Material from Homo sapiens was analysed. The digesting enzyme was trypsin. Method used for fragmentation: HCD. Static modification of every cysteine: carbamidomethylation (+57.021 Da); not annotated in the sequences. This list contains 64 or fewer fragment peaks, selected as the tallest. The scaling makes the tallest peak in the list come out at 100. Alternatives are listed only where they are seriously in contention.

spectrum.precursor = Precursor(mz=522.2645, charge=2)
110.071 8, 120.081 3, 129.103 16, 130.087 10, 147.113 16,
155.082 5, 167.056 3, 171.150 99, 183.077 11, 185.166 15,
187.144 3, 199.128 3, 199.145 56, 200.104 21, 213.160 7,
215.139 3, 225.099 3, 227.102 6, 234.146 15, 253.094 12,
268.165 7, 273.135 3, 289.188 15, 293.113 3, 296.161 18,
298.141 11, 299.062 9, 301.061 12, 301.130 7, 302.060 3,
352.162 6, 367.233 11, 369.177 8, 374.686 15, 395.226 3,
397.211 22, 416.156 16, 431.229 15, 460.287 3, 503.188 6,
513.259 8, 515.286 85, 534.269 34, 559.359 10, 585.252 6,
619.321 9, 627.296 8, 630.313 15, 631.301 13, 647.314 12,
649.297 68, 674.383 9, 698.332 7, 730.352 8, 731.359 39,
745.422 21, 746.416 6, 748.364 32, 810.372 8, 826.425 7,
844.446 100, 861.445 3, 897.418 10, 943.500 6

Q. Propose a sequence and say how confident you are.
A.
* [-17.0265]-QALVDHYSK, 99%

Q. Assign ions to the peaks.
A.
imm(H) 110.07
y1-H2O 129.10
y1-NH3 130.09
y1 147.11
a2 155.08
b2 183.08
y2 234.15
a3 268.17
b3 296.16
internal VDH 352.16
a4 367.23
y6++ 374.69
b4 395.23
y3 397.21
internal DHY 416.16
y7++ 431.23
internal DHYS 503.19
p-H2O++ 513.26
y4 534.27
a6 619.32
b6 647.31
y5 649.30
y6-H2O 730.35
y6 748.36
b7 810.37
y7 861.45
b8 897.42

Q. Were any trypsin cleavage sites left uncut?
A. No missed cleavages.

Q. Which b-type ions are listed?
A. b2, b3, b4, b6, b7 and b8.

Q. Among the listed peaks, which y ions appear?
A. y1, y2, y3, y4, y5, y6 and y7.

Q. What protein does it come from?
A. Gamma-tubulin complex component 6 (TUBGCP6, Q96RT7), residues 758 to 766.